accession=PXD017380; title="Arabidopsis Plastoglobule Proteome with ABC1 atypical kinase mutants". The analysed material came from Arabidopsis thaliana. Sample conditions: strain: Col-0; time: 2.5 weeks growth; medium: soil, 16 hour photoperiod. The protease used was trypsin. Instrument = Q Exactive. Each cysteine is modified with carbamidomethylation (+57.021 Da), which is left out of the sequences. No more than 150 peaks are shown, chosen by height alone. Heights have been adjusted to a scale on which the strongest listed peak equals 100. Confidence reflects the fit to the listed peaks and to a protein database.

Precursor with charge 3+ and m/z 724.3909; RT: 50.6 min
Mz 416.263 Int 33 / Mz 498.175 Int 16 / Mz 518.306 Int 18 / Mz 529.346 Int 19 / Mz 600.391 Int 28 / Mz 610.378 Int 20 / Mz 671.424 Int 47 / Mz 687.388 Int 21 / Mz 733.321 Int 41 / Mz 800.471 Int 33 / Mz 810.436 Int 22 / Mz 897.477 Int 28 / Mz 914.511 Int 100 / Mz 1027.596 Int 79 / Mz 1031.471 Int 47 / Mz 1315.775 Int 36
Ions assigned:
416.263 y4
529.346 y5
600.391 y6
671.424 y7
733.321 b8
800.471 y8
897.477 y9-NH3
914.511 y9
1027.596 y10
1031.471 b11
Proposed peptide: TPGFSGADLANLLNEAAILAGR (strong)
Molecular formula: C95H155N27O31
Cleavages seen: 9 of 21
Order taken from the database: T1-D8, L9-N11, L19-R22